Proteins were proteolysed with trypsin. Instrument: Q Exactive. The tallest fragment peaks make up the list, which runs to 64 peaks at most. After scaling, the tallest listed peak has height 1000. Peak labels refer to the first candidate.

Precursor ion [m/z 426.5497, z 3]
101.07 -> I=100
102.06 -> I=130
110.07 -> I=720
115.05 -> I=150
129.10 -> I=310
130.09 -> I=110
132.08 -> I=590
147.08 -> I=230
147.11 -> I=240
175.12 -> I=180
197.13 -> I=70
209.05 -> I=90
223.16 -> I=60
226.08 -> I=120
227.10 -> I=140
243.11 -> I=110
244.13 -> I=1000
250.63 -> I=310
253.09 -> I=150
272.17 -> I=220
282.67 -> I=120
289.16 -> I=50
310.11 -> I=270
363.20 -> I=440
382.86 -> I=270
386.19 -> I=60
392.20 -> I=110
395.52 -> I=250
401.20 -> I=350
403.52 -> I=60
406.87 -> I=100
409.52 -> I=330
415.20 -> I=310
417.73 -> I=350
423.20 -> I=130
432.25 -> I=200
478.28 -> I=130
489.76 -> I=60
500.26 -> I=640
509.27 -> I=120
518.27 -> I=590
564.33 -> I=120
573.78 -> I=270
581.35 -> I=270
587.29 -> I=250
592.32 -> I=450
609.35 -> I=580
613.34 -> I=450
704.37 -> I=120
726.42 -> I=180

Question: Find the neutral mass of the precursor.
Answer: Subtract 1.00728 from the m/z and multiply the result by 3: 1276.627 Da.

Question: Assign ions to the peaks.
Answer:
y1: 175.12
y3: 363.20
y4: 500.26
y4^2+: 250.63
y5: 613.34
y6: 726.42
y7^2+: 432.25
y8^2+: 489.76
y9^2+: 518.27
b2: 243.11
y9-H2O^2+: 509.27
y10-NH3^2+: 573.78
b2-NH3: 226.08
GDH internal: 310.11
GDHL internal: 423.20
imm Q: 101.07
imm H: 110.07

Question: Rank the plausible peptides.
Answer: NQGDHLLHSTR
Probability correct: 99%